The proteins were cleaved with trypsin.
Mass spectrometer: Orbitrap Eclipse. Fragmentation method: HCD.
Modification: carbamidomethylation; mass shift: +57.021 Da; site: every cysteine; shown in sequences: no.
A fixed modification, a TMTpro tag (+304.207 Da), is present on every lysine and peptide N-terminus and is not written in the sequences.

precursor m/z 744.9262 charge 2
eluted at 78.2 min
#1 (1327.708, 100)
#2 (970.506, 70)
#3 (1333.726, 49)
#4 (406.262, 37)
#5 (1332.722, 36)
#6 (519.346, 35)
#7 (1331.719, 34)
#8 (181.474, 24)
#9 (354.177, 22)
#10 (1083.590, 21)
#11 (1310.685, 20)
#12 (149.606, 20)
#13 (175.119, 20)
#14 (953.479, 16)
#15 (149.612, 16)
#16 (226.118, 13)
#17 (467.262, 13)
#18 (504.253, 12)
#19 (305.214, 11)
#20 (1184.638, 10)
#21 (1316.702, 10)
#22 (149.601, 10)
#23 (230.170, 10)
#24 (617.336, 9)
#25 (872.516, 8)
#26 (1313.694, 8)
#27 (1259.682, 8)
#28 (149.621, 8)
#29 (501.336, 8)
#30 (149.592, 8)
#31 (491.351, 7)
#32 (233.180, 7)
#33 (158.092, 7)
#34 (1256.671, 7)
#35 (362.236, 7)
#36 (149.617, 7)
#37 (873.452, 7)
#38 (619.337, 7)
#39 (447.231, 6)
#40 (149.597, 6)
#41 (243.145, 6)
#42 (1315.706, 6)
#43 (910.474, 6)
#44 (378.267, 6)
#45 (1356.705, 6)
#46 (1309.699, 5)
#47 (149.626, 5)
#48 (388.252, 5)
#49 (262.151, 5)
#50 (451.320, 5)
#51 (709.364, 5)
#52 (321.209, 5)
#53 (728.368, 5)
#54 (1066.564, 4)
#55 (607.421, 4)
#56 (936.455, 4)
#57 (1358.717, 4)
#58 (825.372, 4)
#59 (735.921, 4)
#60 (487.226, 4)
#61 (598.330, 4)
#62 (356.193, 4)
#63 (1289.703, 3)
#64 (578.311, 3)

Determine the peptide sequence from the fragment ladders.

The precursor is at m/z 744.9262, its charge is 2+, and its neutral mass is 1487.838 Da.

y fragments, read from the C-terminus, starting with one water and one proton (19.018):
y1 175.119: +156.101 = R
y2 262.151: +87.032 = S
y4 447.231: +185.080 = a gap that may be A + N, or G + Q (this step gives no order)
y5 504.253: +57.022 = G
y6 617.336: +113.083 = L/I
y8 873.452: +256.116 = a mass that would fit Q + Q
y9 970.506: +97.054 = P
y10 1083.590: +113.084 = L/I
Step from the last y ion to MH+: 405.26 = T with the terminal +304.21

Series: b; read from: N-terminus; start: a proton (1.007):
b1 406.262: +405.255 = T with the terminal +304.21
b2 519.346: +113.084 = L/I
b? 872.516: +353.170 = a stretch of undetermined residues

Putting the steps together: TLP(256.116 Da)LG(185.080 Da)SR. This is not a full sequence. Read L as L or I.

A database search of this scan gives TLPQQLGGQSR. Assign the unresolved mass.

The gap of 256.116 is QQ, calculated 256.117.
The gap of 185.080 is GQ, calculated 185.080.
Calculated mass 1487.838 Da; observed 1487.838 Da.

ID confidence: 99%
Assignments:
m/z 970.506: y9
m/z 406.262: b1
m/z 519.346: b2
m/z 354.177: int PQQ
m/z 1083.590: y10
m/z 175.119: y1
m/z 953.479: y9-NH3
m/z 467.262: int LPQQ
m/z 504.253: y5
m/z 305.214: whole tag
m/z 617.336: y6
m/z 872.516: b5
m/z 501.336: b2-H2O
m/z 491.351: a2
m/z 158.092: y1-NH3
m/z 873.452: y8
m/z 447.231: y4
m/z 378.267: a1
m/z 262.151: y2
m/z 728.368: y7-NH3
m/z 1066.564: y10-NH3
m/z 735.921: precursor-H2O++
m/z 487.226: y5-NH3
m/z 356.193: int QLGG